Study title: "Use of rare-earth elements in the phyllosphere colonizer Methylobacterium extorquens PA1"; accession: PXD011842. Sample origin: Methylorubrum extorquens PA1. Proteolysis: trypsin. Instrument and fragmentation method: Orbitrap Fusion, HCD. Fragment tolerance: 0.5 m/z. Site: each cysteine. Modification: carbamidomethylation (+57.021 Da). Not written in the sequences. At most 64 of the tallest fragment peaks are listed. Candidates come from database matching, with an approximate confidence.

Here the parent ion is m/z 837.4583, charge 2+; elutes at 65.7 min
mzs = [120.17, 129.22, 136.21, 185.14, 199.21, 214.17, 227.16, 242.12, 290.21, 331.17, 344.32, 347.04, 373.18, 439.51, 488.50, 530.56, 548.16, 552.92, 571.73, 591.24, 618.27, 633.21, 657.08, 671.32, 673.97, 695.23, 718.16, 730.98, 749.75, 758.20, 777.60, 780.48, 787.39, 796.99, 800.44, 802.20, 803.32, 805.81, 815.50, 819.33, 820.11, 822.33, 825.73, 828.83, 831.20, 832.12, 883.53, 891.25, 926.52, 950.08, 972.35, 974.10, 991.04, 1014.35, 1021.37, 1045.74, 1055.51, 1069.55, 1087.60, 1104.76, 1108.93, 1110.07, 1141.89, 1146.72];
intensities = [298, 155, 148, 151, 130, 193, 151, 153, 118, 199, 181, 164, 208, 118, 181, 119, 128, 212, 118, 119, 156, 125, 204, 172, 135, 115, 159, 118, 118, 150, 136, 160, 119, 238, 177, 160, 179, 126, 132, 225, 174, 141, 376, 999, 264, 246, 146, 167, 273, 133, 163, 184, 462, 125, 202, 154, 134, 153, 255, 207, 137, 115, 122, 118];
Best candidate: LILVMPETMSVERR
How sure: 90%
Molecular formula: C72H128N20O21S2
Intensity explained: 20%
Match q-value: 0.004
Peak assignments: parent-H2O(2+) at 828.83; y9-NH3 or a10 at 1087.60; y9(2+) at 552.92; y2 at 331.17; y10(2+) at 618.27; b2 at 227.16; y6 at 777.60; a2 at 199.21; b4 at 439.51